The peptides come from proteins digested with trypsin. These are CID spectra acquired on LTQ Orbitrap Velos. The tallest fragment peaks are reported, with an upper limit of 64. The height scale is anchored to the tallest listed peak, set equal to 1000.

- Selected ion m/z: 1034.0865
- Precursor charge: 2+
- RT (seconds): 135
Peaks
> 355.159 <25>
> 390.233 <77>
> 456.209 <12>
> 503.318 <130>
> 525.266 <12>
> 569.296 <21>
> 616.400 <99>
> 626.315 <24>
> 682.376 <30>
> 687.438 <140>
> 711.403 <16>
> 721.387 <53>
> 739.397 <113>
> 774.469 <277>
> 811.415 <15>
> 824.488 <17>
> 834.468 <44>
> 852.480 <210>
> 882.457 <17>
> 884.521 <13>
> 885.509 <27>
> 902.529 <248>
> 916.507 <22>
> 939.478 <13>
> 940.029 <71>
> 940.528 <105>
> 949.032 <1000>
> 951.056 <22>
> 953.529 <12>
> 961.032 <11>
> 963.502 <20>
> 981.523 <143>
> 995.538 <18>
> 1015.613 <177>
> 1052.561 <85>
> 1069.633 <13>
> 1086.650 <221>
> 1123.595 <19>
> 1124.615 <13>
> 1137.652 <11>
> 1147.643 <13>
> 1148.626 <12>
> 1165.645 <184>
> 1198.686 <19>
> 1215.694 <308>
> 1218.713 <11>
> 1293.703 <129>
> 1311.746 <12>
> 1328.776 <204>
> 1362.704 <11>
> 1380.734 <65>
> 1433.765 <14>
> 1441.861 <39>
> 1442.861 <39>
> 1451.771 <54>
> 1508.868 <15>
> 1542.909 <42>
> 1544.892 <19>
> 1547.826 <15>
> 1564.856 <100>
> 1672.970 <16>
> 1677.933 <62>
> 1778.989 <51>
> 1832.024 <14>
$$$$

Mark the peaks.
355.159 [int(PQE)], 390.233 [y(4)], 456.209 [int(PQET)], 503.318 [y(5)], 525.266 [b(5)], 616.400 [y(6)], 626.315 [b(6)], 682.376 [int(PQETLI)], 687.438 [y(7)], 711.403 [a(7)], 721.387 [b(7)-H2O], 739.397 [b(7)], 774.469 [y(8)], 824.488 [a(8)], 834.468 [b(8)-H2O], 852.480 [b(8)], 884.521 [y(9)-H2O], 885.509 [y(9)-NH3], 902.529 [y(9)], 940.029 [y(18)-H2O++], 940.528 [y(18)-NH3++], 949.032 [y(18)++], 953.529 [a(9)], 981.523 [b(9)], 1015.613 [y(10)], 1052.561 [b(10)], 1069.633 [y(11)-NH3], 1086.650 [y(11)], 1137.652 [a(11)], 1147.643 [b(11)-H2O], 1148.626 [b(11)-NH3], 1165.645 [b(11)], 1215.694 [y(12)], 1293.703 [b(12)], 1311.746 [y(13)-NH3], 1328.776 [y(13)], 1380.734 [b(13)], 1433.765 [b(14)-H2O], 1441.861 [y(14)], 1442.861 [y(14) isotope], 1451.771 [b(14)], 1542.909 [y(15)], 1547.826 [b(15)-NH3], 1564.856 [b(15)], 1677.933 [b(16)], 1778.989 [b(17)], 1832.024 [b(18)-H2O]

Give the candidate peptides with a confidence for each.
{"GIPQETLIEALQSAILTAAK": "99%"}

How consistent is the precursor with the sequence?
Theory gives m/z 1034.0884; the error is then -1.9 ppm.